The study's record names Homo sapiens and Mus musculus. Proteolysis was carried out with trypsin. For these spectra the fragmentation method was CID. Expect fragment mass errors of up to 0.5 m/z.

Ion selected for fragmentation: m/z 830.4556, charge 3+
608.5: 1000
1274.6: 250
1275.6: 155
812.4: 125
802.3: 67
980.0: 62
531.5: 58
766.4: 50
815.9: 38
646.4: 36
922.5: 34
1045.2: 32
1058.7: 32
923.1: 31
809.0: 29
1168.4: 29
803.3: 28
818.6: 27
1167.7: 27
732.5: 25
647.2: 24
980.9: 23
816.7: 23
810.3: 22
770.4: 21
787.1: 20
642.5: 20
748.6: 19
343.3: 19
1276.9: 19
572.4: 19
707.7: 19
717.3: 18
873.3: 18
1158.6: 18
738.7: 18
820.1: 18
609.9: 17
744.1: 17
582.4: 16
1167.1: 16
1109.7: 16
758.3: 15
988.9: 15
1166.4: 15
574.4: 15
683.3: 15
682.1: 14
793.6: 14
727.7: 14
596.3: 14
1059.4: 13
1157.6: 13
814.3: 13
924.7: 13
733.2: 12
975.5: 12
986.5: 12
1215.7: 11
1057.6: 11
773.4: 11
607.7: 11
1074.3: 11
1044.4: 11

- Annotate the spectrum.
  * 531.5 = y4+
* 608.5 = b7++
* 642.5 = b4+
* 646.4 = y5+
* 922.5 = b13++
* 1058.7 = y9-H2O+
* 1274.6 = y11+
* 1275.6 = y11+ M+1

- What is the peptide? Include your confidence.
  (+229.16)-LGIEK(+229.16)TDPTTLTDDEINR
How sure: near certain, 99%
Not ruled out: none close

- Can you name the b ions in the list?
  b4, b7 and b13.

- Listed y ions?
  y4, y5 and y11.